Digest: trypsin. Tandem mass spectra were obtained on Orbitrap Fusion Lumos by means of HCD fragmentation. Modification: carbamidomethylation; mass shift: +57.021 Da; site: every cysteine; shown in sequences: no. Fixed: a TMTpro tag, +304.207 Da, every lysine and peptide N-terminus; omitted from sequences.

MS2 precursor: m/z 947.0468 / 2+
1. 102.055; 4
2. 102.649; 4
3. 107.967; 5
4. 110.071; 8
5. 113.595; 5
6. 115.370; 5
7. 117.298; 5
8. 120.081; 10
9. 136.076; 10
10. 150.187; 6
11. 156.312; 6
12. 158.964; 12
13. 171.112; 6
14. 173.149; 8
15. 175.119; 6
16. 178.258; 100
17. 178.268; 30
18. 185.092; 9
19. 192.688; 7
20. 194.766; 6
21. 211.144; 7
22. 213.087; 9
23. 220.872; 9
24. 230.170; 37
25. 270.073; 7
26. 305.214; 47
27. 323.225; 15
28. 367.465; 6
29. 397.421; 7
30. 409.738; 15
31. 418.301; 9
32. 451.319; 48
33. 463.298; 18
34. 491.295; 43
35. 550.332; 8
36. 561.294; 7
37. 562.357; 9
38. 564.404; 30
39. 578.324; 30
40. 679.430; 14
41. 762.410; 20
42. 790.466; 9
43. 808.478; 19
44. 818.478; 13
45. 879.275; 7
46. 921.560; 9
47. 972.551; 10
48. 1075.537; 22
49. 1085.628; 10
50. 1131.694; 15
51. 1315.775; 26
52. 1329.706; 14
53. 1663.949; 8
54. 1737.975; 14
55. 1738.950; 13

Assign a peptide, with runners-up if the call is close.
WSPSPLIEDLK
Conf.: high

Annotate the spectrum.
102.06: E immonium | 305.21: cleaved tag | 451.32: y1 | 463.30: a1 | 491.30: b1 | 550.33: a2 | 564.40: y2 | 578.32: b2 | 679.43: y3 | 762.41: b4 | 790.47: y4-H2O | 808.48: y4 | 921.56: y5 | 972.55: b6 | 1085.63: b7 | 1131.69: y7 | 1315.78: y9 | 1329.71: b9

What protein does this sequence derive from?
Acyl-CoA dehydrogenase family member 10 (Acad10, Q8K370), residues 695 to 705 (not unique: other genes encoding it, 1).